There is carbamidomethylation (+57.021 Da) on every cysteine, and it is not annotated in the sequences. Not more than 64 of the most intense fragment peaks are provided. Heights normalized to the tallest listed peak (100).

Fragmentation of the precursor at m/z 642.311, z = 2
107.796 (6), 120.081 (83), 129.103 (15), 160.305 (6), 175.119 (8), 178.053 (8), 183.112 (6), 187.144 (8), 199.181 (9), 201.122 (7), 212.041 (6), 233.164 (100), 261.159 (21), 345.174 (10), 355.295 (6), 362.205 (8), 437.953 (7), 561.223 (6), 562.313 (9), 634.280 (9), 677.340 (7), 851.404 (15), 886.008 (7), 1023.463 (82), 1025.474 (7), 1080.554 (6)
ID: FLGDSSDSIQSK
Est. probability: 0.90
Alternatives: none
PTMs: none
Elemental formula: C54H86N14O22
Monoisotopic mass: 1282.6041 Da
Intensity explained: 79%
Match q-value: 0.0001
Source protein: ATP-binding teichoic acid transporter component (BATR1942_19690, A0ABN3ZIT1)
Residues: 429-440
Species: Bacillus atrophaeus
Neutral mass: 1282.607 Da
Residues whose order the peaks leave open: F1-L2, G3-D4, S8-I9, Q10-K12
Labelled peaks: {"imm. F": 120.081, "y1-H2O+": 129.103, "int(SI-H2O)": 183.112, "int(SI)": 201.122, "a2+": 233.164, "b2+": 261.159, "y3-NH3+": 345.174, "y3+": 362.205, "y5+": 562.313, "y6+": 677.340, "y8+": 851.404, "y10+": 1023.463}

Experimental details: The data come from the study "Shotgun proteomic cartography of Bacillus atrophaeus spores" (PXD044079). The specimen is from Bacillus atrophaeus ATCC 9372. Experimental condition: strain: ATCC 9372; material: spores; extract: SDS-PAGE single band, trypsin digest. The protein sample was treated with trypsin for digestion. The instrument in this experiment was Q Exactive HF.